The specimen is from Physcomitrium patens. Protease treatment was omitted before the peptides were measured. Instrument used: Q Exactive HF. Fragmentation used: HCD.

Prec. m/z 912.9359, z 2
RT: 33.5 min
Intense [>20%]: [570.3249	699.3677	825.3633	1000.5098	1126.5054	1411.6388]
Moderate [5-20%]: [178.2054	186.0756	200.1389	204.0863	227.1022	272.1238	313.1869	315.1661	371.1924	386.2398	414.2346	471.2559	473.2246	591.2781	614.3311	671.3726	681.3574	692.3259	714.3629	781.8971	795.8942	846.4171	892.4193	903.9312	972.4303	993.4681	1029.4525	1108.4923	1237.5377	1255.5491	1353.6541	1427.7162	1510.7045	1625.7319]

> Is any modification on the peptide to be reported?
No, none to report.

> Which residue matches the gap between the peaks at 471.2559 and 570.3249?
The gap comes to 99.0690. The residue that fits is valine (V), residue mass 99.0684.

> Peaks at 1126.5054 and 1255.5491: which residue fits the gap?
The spacing of 129.0437 matches glutamate (E), whose residue mass is 129.0426.

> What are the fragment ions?
y(7) = 825.36; y(8) +F = 972.43; y(9) +G = 1029.45; y(10) +P = 1126.51; y(11) +E = 1255.55; y(13) +GV = 1411.64; y(14) +V = 1510.70; y(15) +D = 1625.73; b(2) +AK = 200.14; b(3) +D = 315.17; b(4) +V = 414.23; b(5) +G = 471.26; b(6) +V = 570.32; b(7) +E = 699.37; b(10) +PGF = 1000.51; b(14) = 1427.72; b(14) 2+ = 714.36; b(15) 2+ +Y = 795.89; b(16) 2+ +T = 846.42; y(10)-H2O = 1108.49; y(11)-H2O = 1237.54; b(7)-H2O = 681.36; a(4) = 386.24; a(7) = 671.37; parent-H2O 2+ = 903.93; EP internal = 227.10; DVG internal = 272.12; PSK internal = 313.19; DVGV internal = 371.19; PSKDY internal = 591.28; PGFPSK internal = 614.33; PSKDYT internal = 692.33

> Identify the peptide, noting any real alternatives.
AKDVGVEPGFPSKDYTD
Estimated confidence: 99%

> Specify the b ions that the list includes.
b2, b3, b4, b5, b6, b7, b10, b14, b15 and b16.

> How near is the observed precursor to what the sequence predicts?
The error is -0.3 ppm relative to the theoretical m/z of 912.9362.

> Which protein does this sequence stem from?
Aquaporin PIP 2 (Q5QHR1), residues 2 to 18; number of other genes with the same peptide: 2.

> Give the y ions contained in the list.
y7, y8, y9, y10, y11, y13, y14 and y15.